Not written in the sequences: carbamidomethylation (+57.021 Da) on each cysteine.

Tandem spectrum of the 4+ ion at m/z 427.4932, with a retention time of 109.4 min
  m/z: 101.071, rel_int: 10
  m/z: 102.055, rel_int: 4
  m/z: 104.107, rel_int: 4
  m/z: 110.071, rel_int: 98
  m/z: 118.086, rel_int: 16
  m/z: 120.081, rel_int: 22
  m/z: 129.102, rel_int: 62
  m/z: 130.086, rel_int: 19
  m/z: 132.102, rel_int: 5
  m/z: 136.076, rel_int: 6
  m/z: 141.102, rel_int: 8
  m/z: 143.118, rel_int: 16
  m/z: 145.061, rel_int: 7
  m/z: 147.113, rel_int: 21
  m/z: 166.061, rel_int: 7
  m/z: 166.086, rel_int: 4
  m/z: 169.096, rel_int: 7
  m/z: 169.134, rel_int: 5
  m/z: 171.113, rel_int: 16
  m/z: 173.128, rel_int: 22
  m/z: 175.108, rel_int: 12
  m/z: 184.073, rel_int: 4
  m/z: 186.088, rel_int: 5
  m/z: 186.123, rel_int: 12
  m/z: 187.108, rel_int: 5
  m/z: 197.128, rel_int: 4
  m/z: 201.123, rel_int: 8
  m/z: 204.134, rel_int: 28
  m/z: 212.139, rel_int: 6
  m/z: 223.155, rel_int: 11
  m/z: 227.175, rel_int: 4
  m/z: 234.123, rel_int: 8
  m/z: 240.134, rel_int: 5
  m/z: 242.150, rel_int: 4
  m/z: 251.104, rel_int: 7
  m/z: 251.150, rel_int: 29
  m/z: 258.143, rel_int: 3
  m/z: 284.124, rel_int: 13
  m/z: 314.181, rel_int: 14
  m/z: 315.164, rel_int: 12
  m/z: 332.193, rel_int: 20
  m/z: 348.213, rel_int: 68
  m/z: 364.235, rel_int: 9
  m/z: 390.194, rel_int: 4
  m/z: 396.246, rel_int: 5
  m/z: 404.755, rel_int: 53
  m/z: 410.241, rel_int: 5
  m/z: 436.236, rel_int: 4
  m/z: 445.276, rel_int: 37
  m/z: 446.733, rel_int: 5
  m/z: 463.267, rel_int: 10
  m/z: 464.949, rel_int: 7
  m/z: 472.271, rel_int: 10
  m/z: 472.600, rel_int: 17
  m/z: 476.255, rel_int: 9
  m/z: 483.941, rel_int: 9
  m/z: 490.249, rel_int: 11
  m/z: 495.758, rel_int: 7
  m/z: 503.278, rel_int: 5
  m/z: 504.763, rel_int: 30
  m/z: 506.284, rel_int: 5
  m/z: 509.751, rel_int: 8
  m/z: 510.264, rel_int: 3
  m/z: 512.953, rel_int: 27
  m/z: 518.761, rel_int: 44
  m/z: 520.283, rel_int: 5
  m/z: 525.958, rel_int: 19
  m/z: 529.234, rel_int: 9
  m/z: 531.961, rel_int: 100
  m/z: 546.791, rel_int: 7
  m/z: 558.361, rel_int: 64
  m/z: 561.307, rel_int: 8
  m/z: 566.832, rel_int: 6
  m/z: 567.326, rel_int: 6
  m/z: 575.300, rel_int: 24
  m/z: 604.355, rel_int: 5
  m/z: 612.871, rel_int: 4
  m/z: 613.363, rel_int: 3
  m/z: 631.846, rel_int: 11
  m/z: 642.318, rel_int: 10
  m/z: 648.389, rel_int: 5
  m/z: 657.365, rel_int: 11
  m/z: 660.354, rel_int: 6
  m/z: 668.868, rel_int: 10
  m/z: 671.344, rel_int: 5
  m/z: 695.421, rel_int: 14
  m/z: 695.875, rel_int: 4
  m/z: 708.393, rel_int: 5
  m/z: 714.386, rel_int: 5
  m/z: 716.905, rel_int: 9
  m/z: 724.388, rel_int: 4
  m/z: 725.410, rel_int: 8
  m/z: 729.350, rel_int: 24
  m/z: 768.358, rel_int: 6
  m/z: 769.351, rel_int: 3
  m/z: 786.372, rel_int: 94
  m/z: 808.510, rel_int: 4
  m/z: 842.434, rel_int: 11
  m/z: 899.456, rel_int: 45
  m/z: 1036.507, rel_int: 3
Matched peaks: 147.113 is y1, 204.134 is y2, 332.193 is y3, 445.276 is y4, 558.361 is y5, 695.421 is y6, 348.213 is y6++, 808.510 is y7, 404.755 is y7++, 668.868 is y12++, 725.410 is y13++, 483.941 is y13+++, 512.953 is y14+++, 531.961 is y15+++, 171.113 is b2, 258.143 is b3, 899.456 is b9, 575.300 is b11++, 631.846 is b12++, 129.102 is y1-H2O, 130.086 is y1-NH3, 186.123 is y2-H2O, 187.108 is y2-NH3, 314.181 is y3-H2O, 315.164 is y3-NH3, 396.246 is y7-NH3++, 660.354 is y12-NH3++, 240.134 is b3-H2O, 410.241 is b5-H2O, 567.326 is b6-NH3, 143.118 is a2, 145.061 is internal-GS, 173.128 is internal-SL-CO, 186.088 is internal-QG, 201.123 is internal-SL, 223.155 is internal-LH-CO, 227.175 is internal-LL, 242.150 is internal-LQ, 251.150 is internal-LH, 364.235 is internal-LHL, 101.071 is imm Q, 102.055 is imm E, 110.071 is imm H
Leading candidate: LGSLGRAEDLHLLQGK
How sure: very strong
Mods: none
Formula: C74H127N23O23
Calculated mass: 1705.9475 Da
Precursor mass error: -2.2 ppm
Backbone bonds with an ion: 11 of 15
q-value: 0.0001
Source protein: Nesprin-1 (SYNE1, Q8NF91)
Measured neutral mass: 1705.944 Da

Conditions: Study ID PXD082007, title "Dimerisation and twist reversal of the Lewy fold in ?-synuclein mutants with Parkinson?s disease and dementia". Sample organism: Homo sapiens. Sarkosyl-insoluble pellets dissolved in hexafluoroisopropanol, dried, reduced/alkylated in urea, digested with Lys-C then trypsin, desalted on C18/Poros R3 stage tips; label-free LC-MS/MS on Q Exactive Plus Orbitrap. Conditions of this sample: material: brain; extract: sarkosyl-insoluble fraction; method: label-free LC-MS/MS, Q Exactive Plus. Protease used: trypsin. MS/MS fragmentation: HCD.